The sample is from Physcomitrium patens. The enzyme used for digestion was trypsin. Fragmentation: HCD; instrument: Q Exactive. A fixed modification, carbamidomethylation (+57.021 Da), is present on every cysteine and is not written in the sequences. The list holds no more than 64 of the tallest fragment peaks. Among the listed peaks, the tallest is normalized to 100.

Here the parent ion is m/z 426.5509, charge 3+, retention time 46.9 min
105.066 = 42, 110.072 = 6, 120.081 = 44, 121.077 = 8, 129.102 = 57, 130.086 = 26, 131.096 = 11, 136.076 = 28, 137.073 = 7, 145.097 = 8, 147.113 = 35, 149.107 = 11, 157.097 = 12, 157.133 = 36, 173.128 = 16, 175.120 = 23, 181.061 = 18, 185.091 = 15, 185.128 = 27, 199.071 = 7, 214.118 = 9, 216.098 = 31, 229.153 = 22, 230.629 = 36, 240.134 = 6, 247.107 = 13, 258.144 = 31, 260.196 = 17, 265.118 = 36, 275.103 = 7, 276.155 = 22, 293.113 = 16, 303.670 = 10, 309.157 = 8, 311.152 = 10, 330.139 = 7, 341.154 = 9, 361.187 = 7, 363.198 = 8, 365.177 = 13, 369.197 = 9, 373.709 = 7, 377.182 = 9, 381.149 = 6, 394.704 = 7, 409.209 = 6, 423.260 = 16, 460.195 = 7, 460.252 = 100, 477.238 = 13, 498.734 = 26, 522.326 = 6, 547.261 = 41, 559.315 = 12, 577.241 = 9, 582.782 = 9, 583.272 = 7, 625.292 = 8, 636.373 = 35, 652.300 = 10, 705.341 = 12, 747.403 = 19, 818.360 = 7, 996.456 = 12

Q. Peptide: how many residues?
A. Length: 12 residues.

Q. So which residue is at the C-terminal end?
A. K, that is, lysine.

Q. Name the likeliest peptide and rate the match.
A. IAPSGFKGEDEK
Certainty: near certain
Close rivals: none found

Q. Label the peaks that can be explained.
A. 147.113: y1 +K | 276.155: y2 +E | 577.241: y5 +GED | 705.341: y6 +K | 996.456: y9 +SGF | 498.734: y9++ | 547.261: y10++ +P | 365.177: y10+++ | 582.782: y11++ +A | 185.128: b2 +IA | 129.102: y1-H2O | 130.086: y1-NH3 | 258.144: y2-H2O | 157.133: a2 | 120.081: immonium F